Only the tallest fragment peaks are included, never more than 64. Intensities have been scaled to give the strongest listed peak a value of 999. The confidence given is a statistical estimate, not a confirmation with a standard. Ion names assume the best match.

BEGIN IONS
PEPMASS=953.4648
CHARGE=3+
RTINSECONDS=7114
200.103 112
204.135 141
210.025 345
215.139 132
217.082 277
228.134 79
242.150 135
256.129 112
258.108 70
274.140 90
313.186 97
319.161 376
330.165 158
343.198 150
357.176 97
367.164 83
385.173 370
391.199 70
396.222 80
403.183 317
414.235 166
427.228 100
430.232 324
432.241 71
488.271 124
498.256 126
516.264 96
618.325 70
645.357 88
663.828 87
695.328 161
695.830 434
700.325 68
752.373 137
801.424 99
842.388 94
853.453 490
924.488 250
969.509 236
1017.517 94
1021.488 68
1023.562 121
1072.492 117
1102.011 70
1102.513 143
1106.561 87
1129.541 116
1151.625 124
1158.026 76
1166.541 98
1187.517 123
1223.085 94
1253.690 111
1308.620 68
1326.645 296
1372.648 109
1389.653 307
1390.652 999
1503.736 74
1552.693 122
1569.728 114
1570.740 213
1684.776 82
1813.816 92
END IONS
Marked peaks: 215.139 [b2+]; 313.186 [int(LQA)]; 343.198 [b3+]; 357.176 [int(VQE)]; 391.199 [int(QYV)]; 396.222 [b4-H2O+]; 414.235 [b4+]; 430.232 [y4+]; 801.424 [y7+]; 969.509 [y9+]; 1102.513 [y19++]; 1129.541 [y10+]; 1158.026 [y20-NH3++]; 1166.541 [y20++]; 1223.085 [y21++]; 1552.693 [y14-NH3+]; 1569.728 [y14+]; 1570.740 [y14+ isotope]; 1684.776 [y15+]; 1813.816 [y16+]
Best match: TLQALQYVQEN(+0.98)PDEVC(+57.02)PAGWKPGEK
Estimated confidence: 55%
Close rivals: TLQALQYVQENPDEVC(+57.02)PAGWKPGEK with an M+1 precursor, 15%; TLQALQ(+0.98)YVQENPDEVC(+57.02)PAGWKPGEK, 10%
Observed mass: 2857.373 Da

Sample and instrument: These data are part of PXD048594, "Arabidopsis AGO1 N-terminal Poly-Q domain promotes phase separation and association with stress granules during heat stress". The sample derives from Arabidopsis thaliana. Sample details: material: seedlings, GFP immunoprecipitate. The protease here was trypsin. The spectra were recorded on Q Exactive Plus.